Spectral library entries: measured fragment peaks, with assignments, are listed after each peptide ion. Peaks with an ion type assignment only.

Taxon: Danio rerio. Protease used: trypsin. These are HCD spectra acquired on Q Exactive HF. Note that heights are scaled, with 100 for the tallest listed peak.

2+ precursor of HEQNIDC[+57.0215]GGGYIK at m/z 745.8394
110.0720 99 immonium H
129.1020 65 y1-H2O
130.0870 21 y1-NH3
136.0762 39 immonium Y
147.1130 71 y1
239.1138 37 a2
242.1842 18 y2-H2O
249.0982 37 b2-H2O
260.1961 33 y2
267.1088 100 b2
377.1594 23 b3-H2O
395.1688 12 b3
497.2016 14 b9-H2O++
622.2992 26 b5
737.3233 61 b6
754.3563 36 y7
869.3821 39 y8
1068.4165 36 b10
1096.5087 26 y10
1207.5444 39 y11-NH3
1224.5715 47 y11
1231.4846 49 b11
1353.6105 41 y12
Match confidence: very high

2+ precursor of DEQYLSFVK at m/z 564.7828
120.0813 32 immonium F
129.1028 16 y1-H2O
130.0868 18 y1-NH3
136.0759 13 immonium Y
147.1130 36 y1
201.1239 4 int(LS)
217.0823 100 a2
235.1080 11 int(SF)
240.0980 5 int(EQ-H2O)
245.0772 57 b2
246.1817 25 y2
258.1078 4 int(EQ)
264.1350 5 int(QY-CO)
277.1554 5 int(YL)
292.1292 4 int(QY)
330.1827 6 int(LSF-H2O)
334.1760 5 int(SFV)
346.1794 5 int(YLS-H2O)
348.1920 6 int(LSF)
355.1239 7 b3-H2O
364.1883 5 int(YLS)
373.1357 28 b3
393.2504 18 y3
433.7433 24 y7-H2O++
480.2828 65 y4
536.2006 7 b4
593.3687 49 y5
756.4311 77 y6
866.4836 7 y7-H2O
867.4635 34 y7-NH3
884.4898 35 y7
Match confidence: very high

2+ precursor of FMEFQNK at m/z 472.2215
120.0814 100 immonium F
129.1027 62 y1-H2O
130.0868 18 y1-NH3
147.1132 33 y1
251.1216 56 a2
261.1565 19 y2
279.1174 10 b2
372.1893 11 y3-NH3
389.2162 5 y3
408.1569 7 b3
536.2827 22 y4
647.3184 14 y5-H2O
665.3267 46 y5
796.3680 24 y6
Match confidence: very high

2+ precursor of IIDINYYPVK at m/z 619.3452
129.1026 67 y1-H2O
130.0870 27 y1-NH3
136.0766 16 immonium Y
147.1130 49 y1
199.1807 100 a2
227.1758 74 b2
342.2047 15 b3
343.1622 13 int(DIN)
343.2356 36 y3
506.2239 18 int(DINY)
506.2994 12 y4
896.4932 11 y7
1011.5181 52 y8
Match confidence: very high

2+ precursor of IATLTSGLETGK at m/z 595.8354
129.1028 23 y1-H2O
130.0865 7 y1-NH3
147.1131 15 y1
157.1339 45 a2
173.0915 7 int(AT)
185.1288 50 b2
187.1083 5 y2-NH3
187.1448 35 int(TL-CO)
197.1286 5 int(TL-H2O)
204.1344 9 y2
215.1387 15 int(TL)
268.1667 29 b3-H2O
286.1760 29 b3
305.1839 15 y3
381.2504 6 b4-H2O
434.2260 8 y4
494.7699 14 y10-H2O++
547.3064 9 y5
586.8292 4 prec-H2O++
604.3293 21 y6
691.3636 40 y7
774.3934 7 y8-H2O
792.4119 100 y8
905.4979 23 y9
988.5274 7 y10-H2O
1006.5428 55 y10
1077.5814 22 y11
Match confidence: very high